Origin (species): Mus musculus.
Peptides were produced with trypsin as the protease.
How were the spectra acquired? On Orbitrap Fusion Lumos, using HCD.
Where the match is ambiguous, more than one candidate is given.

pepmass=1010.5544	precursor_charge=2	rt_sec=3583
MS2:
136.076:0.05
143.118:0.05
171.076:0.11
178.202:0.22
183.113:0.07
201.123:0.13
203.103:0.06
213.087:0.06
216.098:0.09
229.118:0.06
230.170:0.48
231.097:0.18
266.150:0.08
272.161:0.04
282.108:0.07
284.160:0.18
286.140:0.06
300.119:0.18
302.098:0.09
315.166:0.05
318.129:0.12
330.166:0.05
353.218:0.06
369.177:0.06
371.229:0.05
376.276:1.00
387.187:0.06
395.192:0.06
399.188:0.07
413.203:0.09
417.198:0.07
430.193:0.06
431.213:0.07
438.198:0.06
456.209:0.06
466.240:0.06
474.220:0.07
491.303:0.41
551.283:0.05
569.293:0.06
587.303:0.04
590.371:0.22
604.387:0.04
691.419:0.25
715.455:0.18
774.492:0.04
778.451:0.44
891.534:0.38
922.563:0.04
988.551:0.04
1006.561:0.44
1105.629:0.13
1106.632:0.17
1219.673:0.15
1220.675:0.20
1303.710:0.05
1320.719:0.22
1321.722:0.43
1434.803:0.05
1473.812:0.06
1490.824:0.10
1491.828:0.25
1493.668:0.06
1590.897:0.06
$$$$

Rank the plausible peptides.
ISTEVGITNVDLSTVDK(+229.16)
Confidence in the match: 0.99

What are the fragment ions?
b2-18 at 183.11; b2 at 201.12; internal-TE-28 at 203.10; internal-TE-18 at 213.09; internal-TN at 216.10; internal-EV at 229.12; whole tag at 230.17; internal-TE at 231.10; internal-GIT at 272.16; b3-18 at 284.16; internal-EVG at 286.14; internal-STE-18 at 300.12; internal-TNV at 315.17; internal-STE at 318.13; internal-TEV at 330.17; internal-VGIT at 371.23; y1 at 376.28; internal-TEVG at 387.19; b4-18 at 413.20; internal-STEV at 417.20; internal-TNVD at 430.19; b4 at 431.21; y2 at 491.30; b6-18 at 569.29; b6 at 587.30; y3 at 590.37; y4 at 691.42; y5 at 778.45; y6 at 891.53; y7-18 at 988.55; y7 at 1006.56; y8 at 1105.63; y8 13C at 1106.63; y9 at 1219.67; y9 13C at 1220.68; y10 at 1320.72; y12-17 at 1473.81; y12 at 1490.82

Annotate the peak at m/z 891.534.
The annotation at m/z 891.534 is y6, which stands for the last 6 residues (LSTVDK), charge 1+.

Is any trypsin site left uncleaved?
It has none.

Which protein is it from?
Dolichyl-diphosphooligosaccharide--protein glycosyltransferase subunit 2 (Rpn2, Q9DBG6), residues 369 to 385.